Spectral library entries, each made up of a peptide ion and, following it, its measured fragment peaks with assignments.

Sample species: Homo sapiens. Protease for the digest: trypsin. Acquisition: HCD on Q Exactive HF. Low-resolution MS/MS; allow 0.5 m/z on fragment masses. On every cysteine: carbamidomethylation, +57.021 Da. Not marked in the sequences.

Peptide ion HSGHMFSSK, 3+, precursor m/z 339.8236
Mz 210.31, intensity 999, label b4++
Mz 401.20, intensity 779
Mz 391.24, intensity 703
Mz 110.32, intensity 673, label immonium H
Mz 129.17, intensity 615, label y1-H2O
Mz 246.14, intensity 567
Mz 307.14, intensity 559
Mz 175.15, intensity 520
Mz 392.19, intensity 510
Mz 120.19, intensity 496, label immonium F
Mz 207.25, intensity 491
Mz 251.04, intensity 477
Mz 342.91, intensity 473
Mz 282.09, intensity 463, label b3
Mz 264.27, intensity 458
Mz 234.26, intensity 439, label y2
Mz 269.12, intensity 436
Mz 249.14, intensity 386
Mz 245.27, intensity 381
Mz 178.52, intensity 380
Mz 321.31, intensity 363, label y3
Mz 196.36, intensity 338
Mz 643.38, intensity 320
Mz 304.27, intensity 310
Mz 267.01, intensity 298
Mz 305.26, intensity 291
Mz 147.27, intensity 290, label y1
Mz 699.23, intensity 278
Mz 283.32, intensity 273
Mz 422.29, intensity 256
Mz 208.31, intensity 244
Mz 551.10, intensity 235
Mz 313.40, intensity 234
Mz 281.05, intensity 218
Mz 468.32, intensity 215, label y4
Mz 265.54, intensity 212
Mz 308.60, intensity 209
Mz 225.67, intensity 203
Mz 233.16, intensity 200
Mz 484.53, intensity 194
Mz 371.11, intensity 193
Mz 419.37, intensity 190, label b4
Mz 171.29, intensity 185
Mz 199.08, intensity 184
Mz 703.33, intensity 183
Mz 466.08, intensity 181
Mz 335.19, intensity 181
Mz 321.99, intensity 177
Mz 286.28, intensity 174
Mz 235.57, intensity 166
Mz 373.61, intensity 166
Mz 572.72, intensity 165
Mz 243.18, intensity 163
Mz 311.37, intensity 162
Mz 128.24, intensity 161
Mz 390.16, intensity 157
Mz 531.43, intensity 154
Mz 183.04, intensity 154
Mz 295.12, intensity 148
Mz 197.34, intensity 147
Mz 236.24, intensity 146
Mz 337.39, intensity 143
Mz 436.51, intensity 142, label b8++
Mz 228.72, intensity 137
Certainty: highly likely